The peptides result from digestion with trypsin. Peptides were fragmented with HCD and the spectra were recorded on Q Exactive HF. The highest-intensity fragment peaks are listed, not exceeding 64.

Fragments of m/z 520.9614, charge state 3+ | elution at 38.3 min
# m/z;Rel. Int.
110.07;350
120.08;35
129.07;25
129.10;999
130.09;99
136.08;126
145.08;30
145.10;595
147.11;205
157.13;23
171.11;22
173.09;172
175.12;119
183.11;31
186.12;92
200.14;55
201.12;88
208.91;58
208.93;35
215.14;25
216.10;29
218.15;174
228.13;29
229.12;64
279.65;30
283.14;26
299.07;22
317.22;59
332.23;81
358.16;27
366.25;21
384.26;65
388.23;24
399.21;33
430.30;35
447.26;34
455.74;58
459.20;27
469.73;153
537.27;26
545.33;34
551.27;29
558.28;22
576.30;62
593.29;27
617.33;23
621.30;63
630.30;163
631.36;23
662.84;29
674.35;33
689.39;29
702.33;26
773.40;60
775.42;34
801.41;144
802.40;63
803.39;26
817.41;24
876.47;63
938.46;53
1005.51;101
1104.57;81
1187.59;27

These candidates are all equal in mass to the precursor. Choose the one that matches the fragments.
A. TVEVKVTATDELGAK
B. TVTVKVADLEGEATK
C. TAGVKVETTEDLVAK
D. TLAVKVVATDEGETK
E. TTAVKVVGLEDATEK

Answer: C, TAGVKVETTEDLVAK.

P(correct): 99%
Ion assignments:
129.10  y_1-18
130.09  y_1-17
145.10  a_2
147.11  y_1
173.09  b_2
200.14  y_2-18
201.12  y_2-17
218.15  y_2
228.13  int(AGV)
317.22  y_3
358.16  int(EDL)
384.26  int(GVKV)
430.30  y_4
545.33  y_5
775.42  y_7
876.47  y_8
1005.51  y_9